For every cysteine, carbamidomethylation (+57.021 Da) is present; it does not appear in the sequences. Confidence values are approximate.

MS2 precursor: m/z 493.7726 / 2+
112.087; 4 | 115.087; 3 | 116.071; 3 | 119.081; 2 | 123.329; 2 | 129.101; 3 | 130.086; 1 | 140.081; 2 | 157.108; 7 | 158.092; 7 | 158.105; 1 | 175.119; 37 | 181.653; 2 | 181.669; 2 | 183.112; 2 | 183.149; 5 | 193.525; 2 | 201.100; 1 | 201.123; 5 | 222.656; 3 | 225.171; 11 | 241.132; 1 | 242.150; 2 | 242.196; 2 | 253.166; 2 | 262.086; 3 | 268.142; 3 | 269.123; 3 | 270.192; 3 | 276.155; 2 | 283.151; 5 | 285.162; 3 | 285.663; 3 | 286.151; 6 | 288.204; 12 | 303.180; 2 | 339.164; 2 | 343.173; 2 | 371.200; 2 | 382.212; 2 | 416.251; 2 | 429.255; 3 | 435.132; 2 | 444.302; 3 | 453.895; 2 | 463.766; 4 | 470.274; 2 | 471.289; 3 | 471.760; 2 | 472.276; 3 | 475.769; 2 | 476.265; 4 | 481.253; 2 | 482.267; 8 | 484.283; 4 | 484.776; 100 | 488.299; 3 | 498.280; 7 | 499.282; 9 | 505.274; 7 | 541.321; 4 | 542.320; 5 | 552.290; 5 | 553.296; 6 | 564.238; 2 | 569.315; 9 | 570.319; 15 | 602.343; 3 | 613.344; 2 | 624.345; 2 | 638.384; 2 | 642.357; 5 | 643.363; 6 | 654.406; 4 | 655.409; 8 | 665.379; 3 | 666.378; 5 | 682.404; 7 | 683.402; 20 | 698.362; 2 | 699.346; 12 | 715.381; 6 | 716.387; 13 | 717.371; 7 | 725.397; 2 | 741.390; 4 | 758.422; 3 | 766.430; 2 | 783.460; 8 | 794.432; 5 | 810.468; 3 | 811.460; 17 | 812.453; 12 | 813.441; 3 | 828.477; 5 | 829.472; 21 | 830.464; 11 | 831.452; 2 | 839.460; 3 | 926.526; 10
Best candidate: RLPDAATSR [95%]
Modifications: none; Precursor error: +0.2 ppm; Share of listed intensity explained: 15%; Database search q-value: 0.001; Protein match: DNA ligase D polymerase domain-containing protein (Rv0269c, P95226)
Matched peaks:
175.119 y1 +R
505.274 y5
270.192 b2 +RL
482.267 b4 +PD
624.345 b6 +AA
725.397 b7 +T
157.108 y1-H2O
158.092 y1-NH3
699.346 y7-H2O
253.166 b2-NH3
242.196 a2
112.087 R-NH3 immonium

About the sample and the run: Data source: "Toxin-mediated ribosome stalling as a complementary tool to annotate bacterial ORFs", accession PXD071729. The sample was prepared from Mycobacterium tuberculosis H37Rv. Proteins were digested with trypsin. The mass spectrometer was Orbitrap Eclipse.